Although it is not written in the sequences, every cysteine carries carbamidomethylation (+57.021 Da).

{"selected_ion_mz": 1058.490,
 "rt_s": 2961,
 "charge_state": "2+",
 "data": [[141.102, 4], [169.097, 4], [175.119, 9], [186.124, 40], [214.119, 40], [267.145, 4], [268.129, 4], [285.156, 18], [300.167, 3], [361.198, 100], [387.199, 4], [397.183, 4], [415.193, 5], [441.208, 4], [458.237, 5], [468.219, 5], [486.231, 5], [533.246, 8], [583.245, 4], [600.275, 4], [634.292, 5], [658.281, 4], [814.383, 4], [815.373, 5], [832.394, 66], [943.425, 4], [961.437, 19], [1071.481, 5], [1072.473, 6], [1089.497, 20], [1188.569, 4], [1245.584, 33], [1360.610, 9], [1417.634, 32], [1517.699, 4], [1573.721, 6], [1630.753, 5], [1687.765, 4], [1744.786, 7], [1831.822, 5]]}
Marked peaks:
  175.119 y1 +R
  361.198 y2 +W
  533.246 y4 +GN[+0.9840]
  634.292 y5 +T
  832.394 y7 +PT
  961.437 y8 +E
  1089.497 y9 +Q
  1188.569 y10 +V
  1245.584 y11 +G
  1360.610 y12 +D
  1417.634 y13 +G
  1573.721 y15 +GV
  1630.753 y16 +G
  1687.765 y17 +G
  1744.786 y18 +G
  1831.822 y19 +S
  214.119 b2 +NV
  285.156 b3 +A
  486.231 b6 +SGG
  600.275 b8 +GG
  814.383 y7-18
  815.373 y7-17
  943.425 y8-18
  1071.481 y9-18
  1072.473 y9-17
  267.145 b3-18
  268.129 b3-17
  468.219 b6-18
  583.245 b8-17
  186.124 a2
  458.237 a6
  658.281 int(PTTGN[+0.9840]W)
Possible sequences:
* NVASGGGGVGDGVQEPTTGN[+0.9840]WR (high, 99%)
Theoretical neutral mass: 2114.9617 Da
Protein: Dynamin-1-like protein (DNM1L, O00429)
Location: 569-590

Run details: Sample organism: Homo sapiens. Experimental condition: clinical group: histologically normal; time: adult; material: frontal cortex; extract: basic reversed-phase peptide fractionation; method: basic reversed-phase fractionation, LTQ Orbitrap Elite; fraction: 20. The protease used was trypsin. Fragmentation was carried out by HCD.